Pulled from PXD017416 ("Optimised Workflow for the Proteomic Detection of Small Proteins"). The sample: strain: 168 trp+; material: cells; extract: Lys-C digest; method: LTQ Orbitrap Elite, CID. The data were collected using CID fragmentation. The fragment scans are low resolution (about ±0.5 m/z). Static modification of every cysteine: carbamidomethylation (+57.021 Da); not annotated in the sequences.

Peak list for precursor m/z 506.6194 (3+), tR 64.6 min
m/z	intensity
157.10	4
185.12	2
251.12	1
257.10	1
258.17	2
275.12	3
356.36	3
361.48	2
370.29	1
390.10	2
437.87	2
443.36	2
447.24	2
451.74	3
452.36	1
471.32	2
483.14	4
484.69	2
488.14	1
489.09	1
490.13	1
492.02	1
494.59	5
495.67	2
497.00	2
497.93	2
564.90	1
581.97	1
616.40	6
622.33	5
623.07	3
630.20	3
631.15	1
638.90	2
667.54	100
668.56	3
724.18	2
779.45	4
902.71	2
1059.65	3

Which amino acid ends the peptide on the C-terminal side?
It is lysine (K).

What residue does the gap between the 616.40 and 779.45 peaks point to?
Between the peaks lies a gap of 163.05, matching tyrosine (Y), for which the residue mass is 163.06.

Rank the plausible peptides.
ALGNNRLYILDQK
Conf.: confident
Also possible: -

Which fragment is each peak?
157.10 a2 | 185.12 b2 | 258.17 y2-17 | 275.12 y2 | 437.87 y7-18(2+) | 447.24 y7(2+) | 451.74 b8(2+) | 616.40 y5 | 622.33 b11(2+) | 667.54 y11(2+) | 724.18 y12(2+) | 779.45 y6

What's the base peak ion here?
Ion y11(2+) is the peak at m/z 667.54: the last 11 residues (GNNRLYILDQK), charge 2+.

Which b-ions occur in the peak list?
b2, b8 and b11.

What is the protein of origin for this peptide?
Surfactin synthase subunit 1 (srfAA, P27206), residues 782 to 794.

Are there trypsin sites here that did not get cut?
Count: 1. Location: after R6.